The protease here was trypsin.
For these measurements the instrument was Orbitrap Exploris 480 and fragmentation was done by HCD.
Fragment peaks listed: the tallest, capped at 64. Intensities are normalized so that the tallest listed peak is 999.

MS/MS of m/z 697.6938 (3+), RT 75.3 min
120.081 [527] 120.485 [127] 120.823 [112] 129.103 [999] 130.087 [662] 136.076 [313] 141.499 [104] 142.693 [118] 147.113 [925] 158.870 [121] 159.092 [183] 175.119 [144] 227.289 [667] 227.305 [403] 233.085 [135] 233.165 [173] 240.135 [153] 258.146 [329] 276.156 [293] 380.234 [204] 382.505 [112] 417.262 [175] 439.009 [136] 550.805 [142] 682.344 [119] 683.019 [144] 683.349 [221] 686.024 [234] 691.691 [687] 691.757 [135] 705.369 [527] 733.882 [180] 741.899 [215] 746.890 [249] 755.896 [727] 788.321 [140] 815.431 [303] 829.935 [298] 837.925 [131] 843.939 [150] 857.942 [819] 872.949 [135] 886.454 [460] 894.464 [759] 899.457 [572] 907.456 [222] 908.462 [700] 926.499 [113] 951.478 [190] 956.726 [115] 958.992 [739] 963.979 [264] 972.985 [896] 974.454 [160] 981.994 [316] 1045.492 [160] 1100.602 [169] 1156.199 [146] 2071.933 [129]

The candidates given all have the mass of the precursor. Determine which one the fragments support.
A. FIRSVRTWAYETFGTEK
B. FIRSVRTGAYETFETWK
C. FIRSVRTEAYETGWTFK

Best fit: A
b and y ions that find a matching peak: 13 for A, 5 for B and 7 for C.

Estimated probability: 0.99
Peak identities:
ion	m/z
imm. F	120.08
y1-H2O	129.10
y1-NH3	130.09
imm. Y	136.08
y1	147.11
imm. W	159.09
a2	233.17
y2-H2O	258.15
y2	276.16
b6^2	380.23
b3	417.26
b9-NH3^2	550.81
y6	682.34
prec-H2O^3	691.69
b11^2	705.37
b12-H2O^2	746.89
b12^2	755.90
y14^2	837.93
b14^2	857.94
b15-H2O^2	899.46
y15-NH3^2	907.46
b15^2	908.46
b16-H2O^2	963.98
b16^2	972.99
y8	974.45
y9	1045.49
b9-NH3	1100.60